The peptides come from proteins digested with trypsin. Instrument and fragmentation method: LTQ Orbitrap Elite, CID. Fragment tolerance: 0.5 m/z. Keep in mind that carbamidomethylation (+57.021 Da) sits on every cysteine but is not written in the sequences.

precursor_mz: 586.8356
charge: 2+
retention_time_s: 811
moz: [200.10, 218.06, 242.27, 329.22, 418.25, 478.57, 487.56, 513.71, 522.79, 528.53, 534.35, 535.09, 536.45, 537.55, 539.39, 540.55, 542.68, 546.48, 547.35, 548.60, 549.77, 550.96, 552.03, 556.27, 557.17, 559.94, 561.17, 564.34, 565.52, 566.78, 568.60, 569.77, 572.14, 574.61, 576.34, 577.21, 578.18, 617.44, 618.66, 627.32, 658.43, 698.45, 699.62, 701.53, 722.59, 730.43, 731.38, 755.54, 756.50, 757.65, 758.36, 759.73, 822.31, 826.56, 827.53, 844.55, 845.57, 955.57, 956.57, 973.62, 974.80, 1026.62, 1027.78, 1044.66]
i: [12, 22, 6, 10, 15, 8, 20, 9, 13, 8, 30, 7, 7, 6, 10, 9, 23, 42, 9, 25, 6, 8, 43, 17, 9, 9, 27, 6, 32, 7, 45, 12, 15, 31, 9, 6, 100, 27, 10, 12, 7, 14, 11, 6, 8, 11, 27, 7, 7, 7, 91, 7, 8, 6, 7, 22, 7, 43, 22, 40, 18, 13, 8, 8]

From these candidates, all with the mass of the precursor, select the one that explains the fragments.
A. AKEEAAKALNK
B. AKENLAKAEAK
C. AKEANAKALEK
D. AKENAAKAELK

Choice B, AKENLAKAEAK. The matched b and y ions number 8 for A, 19 for B, 8 for C and 9 for D.

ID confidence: confident, 99%
Identified fragments: b(2) (200.10) | y(2) (218.06) | b(3) (329.22) | y(4) (418.25) | y(9)^2+ (487.56) | b(5)-NH3 (539.39) | y(5) (546.48) | y(5) isotope (547.35) | b(5) (556.27) | p-H2O^2+ (578.18) | y(6) (617.44) | b(6) (627.32) | y(7) (730.43) | b(7) (755.54) | y(8)-NH3 (827.53) | y(8) (844.55) | y(8) isotope (845.57) | b(9) (955.57) | y(9) (973.62) | y(9) isotope (974.80) | b(10) (1026.62) | b(10) isotope (1027.78)